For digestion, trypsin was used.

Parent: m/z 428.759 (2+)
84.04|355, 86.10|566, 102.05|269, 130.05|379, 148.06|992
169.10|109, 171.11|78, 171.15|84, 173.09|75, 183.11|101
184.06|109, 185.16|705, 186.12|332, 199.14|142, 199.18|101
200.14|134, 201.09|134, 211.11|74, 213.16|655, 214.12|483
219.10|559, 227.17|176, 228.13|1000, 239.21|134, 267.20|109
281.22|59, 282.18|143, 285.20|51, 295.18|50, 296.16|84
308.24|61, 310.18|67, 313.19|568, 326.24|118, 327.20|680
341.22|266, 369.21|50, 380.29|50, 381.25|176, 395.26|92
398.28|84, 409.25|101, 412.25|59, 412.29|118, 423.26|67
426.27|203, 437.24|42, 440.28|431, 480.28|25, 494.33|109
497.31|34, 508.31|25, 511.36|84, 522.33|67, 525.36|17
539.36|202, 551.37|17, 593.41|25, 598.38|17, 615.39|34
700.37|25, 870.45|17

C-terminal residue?
E (glutamate).

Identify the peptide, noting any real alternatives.
VIINVVAE, 0.98

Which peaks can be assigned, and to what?
int IN at 228.13, y(1) at 148.06, a(2) at 185.16, int INV at 327.20, b(2) at 213.16, int NVV at 313.19, immonium L/I at 86.10, y(2) at 219.10, int NV at 214.12, b(4) at 440.28, y(1)-18 at 130.05, immonium E-18 at 84.04, int NV-28 at 186.12, immonium E at 102.05, int IIN at 341.22, int INVV at 426.27, b(5) at 539.36, int II at 227.17, int VV at 199.14, int IN-28 at 200.14, y(2)-18 at 201.09, a(4) at 412.29, b(3) at 326.24, int II-28 at 199.18, int VV-28 at 171.15, a(5) at 511.36, int VA at 171.11, b(4)-17 at 423.26, b(5)-17 at 522.33

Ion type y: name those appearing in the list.
y1 and y2.

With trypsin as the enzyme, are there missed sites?
Missed cleavages: none.

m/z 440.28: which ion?
It is b(4) at m/z 440.28: the first 4 residues (VIIN), charge 1+.

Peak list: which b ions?
b2, b3, b4 and b5.